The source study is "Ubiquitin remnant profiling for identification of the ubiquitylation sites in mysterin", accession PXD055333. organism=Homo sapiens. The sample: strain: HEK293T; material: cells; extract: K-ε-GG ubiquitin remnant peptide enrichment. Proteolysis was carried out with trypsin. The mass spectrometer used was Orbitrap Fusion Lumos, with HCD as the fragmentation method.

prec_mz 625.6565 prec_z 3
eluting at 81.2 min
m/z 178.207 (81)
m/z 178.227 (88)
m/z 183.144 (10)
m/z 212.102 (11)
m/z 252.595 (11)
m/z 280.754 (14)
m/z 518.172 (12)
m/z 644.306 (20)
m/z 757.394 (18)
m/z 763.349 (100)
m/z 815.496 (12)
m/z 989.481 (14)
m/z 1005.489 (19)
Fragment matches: internal-PMC[+57.0215]E = 518.17, b5 = 644.31, b6 = 757.39, y6 = 763.35, y7 = 1005.49
Peptide: C[+57.0215]EILQLLK[+114.0429]PMC[+57.0215]EVK (prob. 90%)
Mods: carbamidomethylation on C1, a diglycine remnant of ubiquitin on K8 and carbamidomethylation on C11 | Elemental formula: C80H139N21O24S3 | Explained intensity: 41% | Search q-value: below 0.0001 | Source protein: Serine-protein kinase ATM (ATM, Q13315) | Protein's organism: Homo sapiens | Order taken from the database: C1-Q5, P9-K14